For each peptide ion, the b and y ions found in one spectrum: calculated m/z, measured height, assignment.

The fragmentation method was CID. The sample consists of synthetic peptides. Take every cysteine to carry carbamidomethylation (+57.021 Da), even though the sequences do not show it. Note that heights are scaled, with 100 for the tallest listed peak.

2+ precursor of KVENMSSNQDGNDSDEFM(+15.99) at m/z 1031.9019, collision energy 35
313.122 19 y(2)
357.213 6 b(3)
442.164 4 y(3)
471.256 4 b(4)
557.191 10 y(4)
567.248 4 b(10)++
602.297 25 b(5)
644.223 15 y(5)
689.329 25 b(6)
710.294 4 b(13)++
753.810 4 b(14)++
759.250 17 y(6)
776.361 25 b(7)
811.323 4 b(15)++
873.293 17 y(7)
875.845 12 b(16)++
890.404 29 b(8)
930.315 42 y(8)
949.379 100 b(17)++
1018.462 67 b(9)
1045.342 29 y(9)
1133.489 50 b(10)
1173.400 23 y(10)
1190.511 15 b(11)
1287.443 29 y(11)
1304.554 29 b(12)
1374.475 27 y(12)
1419.580 31 b(13)
1461.507 31 y(13)
1506.613 15 b(14)
1592.547 6 y(14)
1621.640 21 b(15)
1706.590 12 y(15)
1750.682 44 b(16)
1835.633 4 y(16)
1897.750 10 b(17)

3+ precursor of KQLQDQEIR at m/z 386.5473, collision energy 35
175.119 20 y(1)
209.126 1 y(3)++
249.655 45 b(4)++
257.161 5 b(2)
273.156 16 y(4)++
288.203 51 y(2)
307.169 25 b(5)++
330.669 28 y(5)++
370.245 35 b(3)
371.198 100 b(6)++
394.698 13 y(6)++
417.246 84 y(3)
435.719 33 b(7)++
451.241 21 y(7)++
492.261 5 b(8)++
498.303 32 b(4)
515.270 7 y(8)++
545.304 20 y(4)
613.330 15 b(5)
660.331 19 y(5)
741.389 3 b(6)

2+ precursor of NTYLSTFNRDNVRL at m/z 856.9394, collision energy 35
379.161 13 b(3)
501.314 61 y(4)
579.277 9 b(5)
606.786 4 b(10)++
611.320 4 y(10)++
616.341 9 y(5)
749.394 13 y(12)++
791.392 91 b(13)++
827.393 4 b(7)
1097.537 9 b(9)
1212.564 100 b(10)
1326.607 9 b(11)
1425.676 9 b(12)

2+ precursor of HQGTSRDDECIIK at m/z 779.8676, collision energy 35
260.197 7 y(2)
266.125 3 b(2)
373.281 3 y(3)
424.194 3 b(4)
449.194 8 b(8)++
511.226 9 b(5)
513.715 5 b(9)++
524.758 2 y(8)++
533.312 15 y(4)
593.731 18 b(10)++
618.798 3 y(10)++
647.309 12 y(11)++
650.273 62 b(11)++
662.354 49 y(5)
667.327 8 b(6)
706.815 100 b(12)++
711.338 31 y(12)++
782.354 1 b(7)
892.408 5 y(7)
897.381 54 b(8)
1026.424 22 b(9)
1135.541 4 y(9)
1186.454 7 b(10)
1293.610 25 y(11)
1299.538 15 b(11)
1412.622 3 b(12)
1421.669 2 y(12)

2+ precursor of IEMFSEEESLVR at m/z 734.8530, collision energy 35
243.134 26 b(2)
274.187 9 y(2)
366.698 1 y(6)++
374.174 17 b(3)
387.271 10 y(3)
474.303 36 y(4)
521.243 11 b(4)
548.269 3 y(9)++
603.346 27 y(5)
608.275 5 b(5)
613.790 50 y(10)++
678.311 7 y(11)++
861.431 33 y(7)
866.360 8 b(7)
948.463 100 y(8)
995.403 14 b(8)
1082.435 5 b(9)
1095.532 58 y(9)
1195.519 7 b(10)
1226.572 66 y(10)
1294.587 12 b(11)
1355.615 2 y(11)

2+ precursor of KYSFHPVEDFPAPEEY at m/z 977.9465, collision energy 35
379.198 1 b(3)
526.266 3 b(4)
537.219 63 y(4)
608.256 5 y(5)
625.796 1 b(10)++
663.325 42 b(5)
705.309 38 y(6)
709.841 5 b(12)++
758.367 5 b(13)++
760.378 2 b(6)
822.888 25 b(14)++
852.377 38 y(7)
859.446 13 b(7)
887.410 73 b(15)++
913.899 4 y(15)++
967.404 2 y(8)
988.489 8 b(8)
1096.447 4 y(9)
1103.516 43 b(9)
1195.515 1 y(10)
1250.584 57 b(10)
1292.568 43 y(11)
1347.637 6 b(11)
1418.674 100 b(12)
1429.627 6 y(12)
1576.695 2 y(13)
1644.769 2 b(14)
1663.728 4 y(14)

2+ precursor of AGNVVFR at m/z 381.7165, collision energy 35
129.066 3 b(2)
175.119 5 y(1)
243.109 10 b(3)
317.687 21 y(5)++
322.187 25 y(2)
342.177 58 b(4)
346.198 2 y(6)++
421.256 100 y(3)
441.246 13 b(5)
520.324 16 y(4)
588.314 4 b(6)
634.367 9 y(5)
691.389 3 y(6)

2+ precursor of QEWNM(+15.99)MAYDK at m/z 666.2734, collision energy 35
258.108 8 b(2)
262.140 50 y(2)
425.203 83 y(3)
444.188 17 b(3)
496.240 100 y(4)
537.723 75 y(8)++
602.244 33 y(9)++
627.281 83 y(5)
774.316 42 y(6)
888.359 58 y(7)
1070.407 17 b(8)
1074.438 50 y(8)
1185.434 8 b(9)